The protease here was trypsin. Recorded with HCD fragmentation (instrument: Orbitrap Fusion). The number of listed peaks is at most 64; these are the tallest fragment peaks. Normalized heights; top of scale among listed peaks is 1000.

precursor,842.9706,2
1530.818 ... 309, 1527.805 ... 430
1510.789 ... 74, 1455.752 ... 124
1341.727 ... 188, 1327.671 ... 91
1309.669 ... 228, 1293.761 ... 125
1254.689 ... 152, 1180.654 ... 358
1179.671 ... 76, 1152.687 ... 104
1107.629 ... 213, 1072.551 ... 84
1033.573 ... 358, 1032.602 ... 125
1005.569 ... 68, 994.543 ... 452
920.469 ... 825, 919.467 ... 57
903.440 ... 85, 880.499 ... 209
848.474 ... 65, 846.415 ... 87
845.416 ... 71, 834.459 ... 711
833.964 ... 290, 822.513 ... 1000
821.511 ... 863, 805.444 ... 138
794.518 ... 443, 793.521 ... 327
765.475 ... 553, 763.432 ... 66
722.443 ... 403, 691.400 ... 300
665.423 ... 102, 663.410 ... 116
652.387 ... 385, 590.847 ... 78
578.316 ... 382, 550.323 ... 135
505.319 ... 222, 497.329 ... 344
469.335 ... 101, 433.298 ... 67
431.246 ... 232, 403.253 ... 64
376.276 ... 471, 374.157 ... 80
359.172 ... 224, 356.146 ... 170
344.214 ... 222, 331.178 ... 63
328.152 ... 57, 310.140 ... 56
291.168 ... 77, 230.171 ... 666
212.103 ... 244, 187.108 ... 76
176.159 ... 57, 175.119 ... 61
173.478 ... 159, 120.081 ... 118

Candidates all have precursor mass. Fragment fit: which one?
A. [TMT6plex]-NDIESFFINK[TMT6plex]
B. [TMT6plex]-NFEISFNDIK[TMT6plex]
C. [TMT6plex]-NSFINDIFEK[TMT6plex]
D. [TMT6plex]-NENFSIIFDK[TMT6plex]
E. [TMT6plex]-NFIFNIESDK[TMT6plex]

C

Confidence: 0.99
Matched peaks:
* 120.081 = Imm-F
* 230.171 = intact tag
* 344.214 = b1
* 376.276 = y1
* 403.253 = a2
* 431.246 = b2
* 505.319 = y2
* 550.323 = a3
* 578.316 = b3
* 652.387 = y3
* 691.400 = b4
* 765.475 = y4
* 805.444 = b5
* 833.964 = prec-H2O(2+)
* 834.459 = prec-NH3(2+)
* 880.499 = y5
* 903.440 = b6-NH3
* 920.469 = b6
* 994.543 = y6
* 1107.629 = y7
* 1254.689 = y8
* 1309.669 = b9
* 1341.727 = y9